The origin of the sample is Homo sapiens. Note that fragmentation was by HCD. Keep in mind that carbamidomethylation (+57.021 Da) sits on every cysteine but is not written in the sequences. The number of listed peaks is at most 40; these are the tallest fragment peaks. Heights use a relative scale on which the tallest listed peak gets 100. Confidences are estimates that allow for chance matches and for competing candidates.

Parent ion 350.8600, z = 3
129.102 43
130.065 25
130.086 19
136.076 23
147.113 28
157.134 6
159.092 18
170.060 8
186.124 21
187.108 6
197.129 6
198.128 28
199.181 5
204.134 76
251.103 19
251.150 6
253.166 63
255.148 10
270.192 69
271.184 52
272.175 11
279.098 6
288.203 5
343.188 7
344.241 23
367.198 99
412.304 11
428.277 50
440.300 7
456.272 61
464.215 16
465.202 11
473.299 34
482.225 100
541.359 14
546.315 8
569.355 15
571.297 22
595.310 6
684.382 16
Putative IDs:
- LRWIDYGK (0.90)
PTMs: none; Elemental formula: C50H75N13O12; Matched intensity: 77%; Bonds covered: 6 of 7; Protein's organism: Homo sapiens; Observed mass: 1049.558 Da; Order not fixed by the main ion series: L1-R2
Peak assignments:
y1-H2O+: 129.102
y1-NH3+: 130.086
immonium Y: 136.076
y1+: 147.113
immonium W: 159.092
y2-H2O+: 186.124
y2-NH3+: 187.108
y2+: 204.134
DY-CO internal: 251.103
b2-NH3+: 253.166
b2+: 270.192
DY internal: 279.098
RW internal: 343.188
y3+: 367.198
a3+: 428.277
b3+: 456.272
y4-H2O+: 464.215
y4-NH3+: 465.202
y4+: 482.225
a4+: 541.359
b4+: 569.355
RWID internal: 571.297
y5+: 595.310
b5+: 684.382